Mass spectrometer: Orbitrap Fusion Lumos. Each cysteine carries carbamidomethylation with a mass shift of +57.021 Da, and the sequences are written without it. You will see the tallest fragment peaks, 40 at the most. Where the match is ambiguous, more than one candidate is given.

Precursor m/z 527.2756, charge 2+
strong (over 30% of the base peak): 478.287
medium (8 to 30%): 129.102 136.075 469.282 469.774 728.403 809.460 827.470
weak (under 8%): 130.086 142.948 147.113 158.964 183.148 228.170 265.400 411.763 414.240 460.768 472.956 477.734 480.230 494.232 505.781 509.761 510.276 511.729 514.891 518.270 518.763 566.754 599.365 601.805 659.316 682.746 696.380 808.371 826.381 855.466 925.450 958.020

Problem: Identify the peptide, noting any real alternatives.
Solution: KVEGRGS[Phospho]LK (99%)

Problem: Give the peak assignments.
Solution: 129.102 [y(1)-H2O+], 130.086 [y(1)-NH3+], 147.113 [y(1)+], 228.170 [b(2)+], 478.287 [parent-H3PO4++], 518.270 [parent-H2O++], 518.763 [parent-NH3++], 599.365 [y(6)-H3PO4+], 696.380 [b(7)-H3PO4+], 728.403 [y(7)-H3PO4+], 808.371 [y(7)-H2O+], 809.460 [b(8)-H3PO4+], 826.381 [y(7)+], 827.470 [y(8)-H3PO4+], 925.450 [y(8)+]

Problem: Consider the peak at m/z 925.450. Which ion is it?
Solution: At m/z 925.450 the ion is y(8)+, which denotes the last 8 residues (VEGRGSLK), charge 1+.